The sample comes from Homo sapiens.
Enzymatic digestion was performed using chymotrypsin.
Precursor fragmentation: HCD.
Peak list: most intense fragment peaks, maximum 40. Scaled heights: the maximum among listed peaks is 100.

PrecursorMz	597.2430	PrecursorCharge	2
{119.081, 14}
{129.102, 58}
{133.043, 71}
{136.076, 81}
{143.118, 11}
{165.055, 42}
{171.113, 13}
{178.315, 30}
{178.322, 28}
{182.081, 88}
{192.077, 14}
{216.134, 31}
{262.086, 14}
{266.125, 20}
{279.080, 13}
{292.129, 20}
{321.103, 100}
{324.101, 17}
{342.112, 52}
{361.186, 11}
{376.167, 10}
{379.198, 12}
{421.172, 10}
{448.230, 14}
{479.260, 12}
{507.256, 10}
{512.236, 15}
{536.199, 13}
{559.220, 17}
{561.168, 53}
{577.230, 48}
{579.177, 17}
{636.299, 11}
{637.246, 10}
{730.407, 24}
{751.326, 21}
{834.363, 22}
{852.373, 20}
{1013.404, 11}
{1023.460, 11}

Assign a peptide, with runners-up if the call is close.
SKYQEDTC[Carbamidomethyl]Y, 99%

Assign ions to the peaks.
133.043 (immonium C(cam)), 136.076 (immonium Y), 182.081 (y(1)), 216.134 (b(2)), 324.101 (y(2)-H2O), 342.112 (y(2)), 361.186 (b(3)-H2O), 376.167 (b(6) 2+), 379.198 (b(3)), 421.172 (internal-YQE), 479.260 (a(4)), 507.256 (b(4)), 536.199 (internal-YQED), 636.299 (b(5)), 751.326 (b(6)), 834.363 (b(7)-H2O), 852.373 (b(7))

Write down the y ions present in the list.
y1 and y2.